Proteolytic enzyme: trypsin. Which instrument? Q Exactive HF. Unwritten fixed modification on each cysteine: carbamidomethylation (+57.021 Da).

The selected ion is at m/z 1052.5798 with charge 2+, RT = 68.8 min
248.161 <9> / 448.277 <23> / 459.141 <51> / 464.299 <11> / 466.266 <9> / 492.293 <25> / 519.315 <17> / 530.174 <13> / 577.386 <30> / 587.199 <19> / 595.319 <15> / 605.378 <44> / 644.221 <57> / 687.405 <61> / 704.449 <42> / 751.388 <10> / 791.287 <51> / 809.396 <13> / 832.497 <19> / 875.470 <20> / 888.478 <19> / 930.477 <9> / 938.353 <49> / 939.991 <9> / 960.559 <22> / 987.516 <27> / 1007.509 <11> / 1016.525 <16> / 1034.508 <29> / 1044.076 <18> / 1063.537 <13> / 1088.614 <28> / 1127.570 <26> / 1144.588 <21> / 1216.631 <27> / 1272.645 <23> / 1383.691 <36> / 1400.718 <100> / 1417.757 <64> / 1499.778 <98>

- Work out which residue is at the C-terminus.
  K, that is, lysine.

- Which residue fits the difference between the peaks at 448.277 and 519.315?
  Peak-to-peak difference 71.038; matches alanine (A), residue mass 71.037.

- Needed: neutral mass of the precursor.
  2103.145 Da, obtained as 2 × (m/z − 1.00728).

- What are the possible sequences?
  LLQHLVQQQQSNPAASITK (confident, 99%)

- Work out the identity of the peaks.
  248.161 [y2] | 448.277 [y4] | 519.315 [y5] | 687.405 [y7] | 888.478 [y9] | 1016.525 [y10] | 1144.588 [y11] | 1272.645 [y12] | 1400.718 [y13] | 1499.778 [y14] | 875.470 [y16^2] | 492.293 [b4] | 605.378 [b5] | 704.449 [b6] | 832.497 [b7] | 960.559 [b8] | 1088.614 [b9] | 1417.757 [b12] | 1127.570 [y11-NH3] | 1383.691 [y13-NH3] | 930.477 [y17-H2O^2] | 987.516 [y18-NH3^2] | 464.299 [a4] | 577.386 [a5] | 1044.076 [precursor-NH3^2]